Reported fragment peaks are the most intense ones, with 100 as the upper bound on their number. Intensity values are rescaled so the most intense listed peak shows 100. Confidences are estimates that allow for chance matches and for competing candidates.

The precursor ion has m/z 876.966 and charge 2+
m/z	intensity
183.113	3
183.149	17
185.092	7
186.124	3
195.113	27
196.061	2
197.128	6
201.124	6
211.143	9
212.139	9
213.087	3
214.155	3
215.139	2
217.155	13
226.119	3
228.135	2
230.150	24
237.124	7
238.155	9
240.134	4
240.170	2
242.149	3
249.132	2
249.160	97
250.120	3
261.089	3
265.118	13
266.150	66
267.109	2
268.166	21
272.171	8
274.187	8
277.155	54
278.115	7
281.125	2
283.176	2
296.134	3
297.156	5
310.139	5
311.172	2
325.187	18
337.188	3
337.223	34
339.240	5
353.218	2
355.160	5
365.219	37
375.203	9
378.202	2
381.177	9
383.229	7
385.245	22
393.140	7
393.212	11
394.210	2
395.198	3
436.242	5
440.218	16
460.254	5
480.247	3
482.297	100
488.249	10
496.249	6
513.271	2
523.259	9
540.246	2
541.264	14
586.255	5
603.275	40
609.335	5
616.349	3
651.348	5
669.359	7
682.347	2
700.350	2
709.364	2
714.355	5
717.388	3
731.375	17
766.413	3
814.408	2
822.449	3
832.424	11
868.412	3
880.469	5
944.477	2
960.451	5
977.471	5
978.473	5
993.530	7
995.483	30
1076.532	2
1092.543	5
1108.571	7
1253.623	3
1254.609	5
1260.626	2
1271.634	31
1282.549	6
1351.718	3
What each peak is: y2 = 217.155, a2 = 249.160, int PPA = 266.150, int PAV = 268.166, b2 = 277.155, int DPP = 310.139, int PIN = 325.187, int KPI = 339.240, int PPAV = 365.219, int YTK-H2O = 375.203, int IYT = 378.202, int DPPA = 381.177, y4 = 385.245, int NYD = 393.140, int YTK = 393.212, b3 = 440.218, y5 = 482.297, int PINY = 488.249, a4 = 513.271, b4-H2O = 523.259, b4 = 541.264, int PINYD = 603.275, b5-H2O = 651.348, b5 = 669.359, b6 = 766.413, b10-H2O = 1253.623, b10-NH3 = 1254.609, b10 = 1271.634
Best candidate: YIYTKPINYDPPAVV
Conf.: 98%
Modified residues: none | Formula: C85H125N17O23 | Share of listed intensity explained: 59% | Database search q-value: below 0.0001 | Protein match: Cilia-and flagella-associated protein 96 (LMXM_09_0210, E9AMM0) | Order taken from the database: Y1-I2, I7-D10, P12-A13

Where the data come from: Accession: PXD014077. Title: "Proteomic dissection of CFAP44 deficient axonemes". Origin (species): Leishmania mexicana MHOM/GT/2001/U1103. Sample conditions: strain: MHOM/GT/2001/U1103 Cas9 T7; material: flagellar skeletons (axonemes) of promastigotes; genotype: parental (Cas9 T7); extract: detergent- and salt-insoluble flagellar skeleton fraction. Digested with trypsin. Tandem mass spectra were obtained on Q Exactive by means of HCD fragmentation.